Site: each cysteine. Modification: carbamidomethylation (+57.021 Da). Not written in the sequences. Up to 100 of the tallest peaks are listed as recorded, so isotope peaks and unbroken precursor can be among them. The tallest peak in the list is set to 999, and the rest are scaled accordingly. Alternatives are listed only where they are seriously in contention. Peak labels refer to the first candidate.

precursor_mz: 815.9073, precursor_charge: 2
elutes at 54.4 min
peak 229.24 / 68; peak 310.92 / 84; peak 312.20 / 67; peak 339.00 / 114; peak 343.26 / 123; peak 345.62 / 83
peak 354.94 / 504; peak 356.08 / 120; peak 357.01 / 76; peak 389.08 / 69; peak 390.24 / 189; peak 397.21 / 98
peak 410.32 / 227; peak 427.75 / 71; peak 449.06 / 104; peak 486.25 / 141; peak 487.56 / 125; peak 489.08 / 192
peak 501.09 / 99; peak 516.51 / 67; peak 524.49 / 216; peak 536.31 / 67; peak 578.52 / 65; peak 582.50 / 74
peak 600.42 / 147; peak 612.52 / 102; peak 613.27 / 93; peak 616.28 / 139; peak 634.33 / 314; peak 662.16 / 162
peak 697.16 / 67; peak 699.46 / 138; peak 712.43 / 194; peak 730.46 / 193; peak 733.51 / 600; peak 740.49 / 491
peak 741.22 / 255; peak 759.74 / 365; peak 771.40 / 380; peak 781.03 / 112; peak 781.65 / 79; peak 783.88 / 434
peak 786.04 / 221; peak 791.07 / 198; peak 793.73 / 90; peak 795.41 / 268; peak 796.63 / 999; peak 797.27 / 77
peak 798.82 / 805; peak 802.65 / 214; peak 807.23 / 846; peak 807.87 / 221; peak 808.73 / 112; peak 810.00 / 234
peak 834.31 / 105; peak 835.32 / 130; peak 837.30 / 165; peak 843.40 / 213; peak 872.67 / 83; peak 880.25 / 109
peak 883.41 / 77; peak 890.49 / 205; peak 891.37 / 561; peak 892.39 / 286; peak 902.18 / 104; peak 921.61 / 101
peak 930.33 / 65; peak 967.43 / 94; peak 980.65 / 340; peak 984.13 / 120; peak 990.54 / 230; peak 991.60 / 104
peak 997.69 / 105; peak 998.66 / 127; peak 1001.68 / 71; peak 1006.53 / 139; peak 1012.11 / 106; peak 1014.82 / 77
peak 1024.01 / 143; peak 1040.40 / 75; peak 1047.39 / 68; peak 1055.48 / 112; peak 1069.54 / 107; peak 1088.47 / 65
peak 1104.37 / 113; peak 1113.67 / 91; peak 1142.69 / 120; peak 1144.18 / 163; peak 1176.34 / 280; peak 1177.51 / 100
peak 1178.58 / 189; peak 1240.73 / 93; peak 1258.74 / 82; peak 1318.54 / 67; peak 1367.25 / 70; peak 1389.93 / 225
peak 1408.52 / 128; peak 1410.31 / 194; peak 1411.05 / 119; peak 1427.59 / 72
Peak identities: 390.24 (y3), 634.33 (y5), 733.51 (y6), 834.31 (y7), 891.37 (y8), 990.54 (y9), 1318.54 (y13), 740.49 (b9), 797.27 (b10), 997.69 (b12), 1427.59 (b15), 616.28 (y5-H2O), 807.23 (prec-H2O++), 892.39 (y8 isotope), 991.60 (y9 isotope)
ID: GAIAAAGEVGTVDEWGK, probability 99%
Modifications: none; Formula: C71H111N19O25; Mass error: +0.1 ppm; Intensity explained: 23%; Bond coverage: 8 of 16; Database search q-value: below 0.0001; Protein's organism: Eubacterium limosum; Neutral mass: 1629.800 Da

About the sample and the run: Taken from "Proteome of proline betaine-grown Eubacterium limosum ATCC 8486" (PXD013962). Species of origin: Eubacterium limosum. The sample: strain: ATCC 8486; material: cells; medium: defined medium with 50 mM proline betaine; treatment: growth substrate proline betaine. The protease here was trypsin. Data acquired on Orbitrap Fusion. MS2 resolution: low (0.5 m/z tolerance).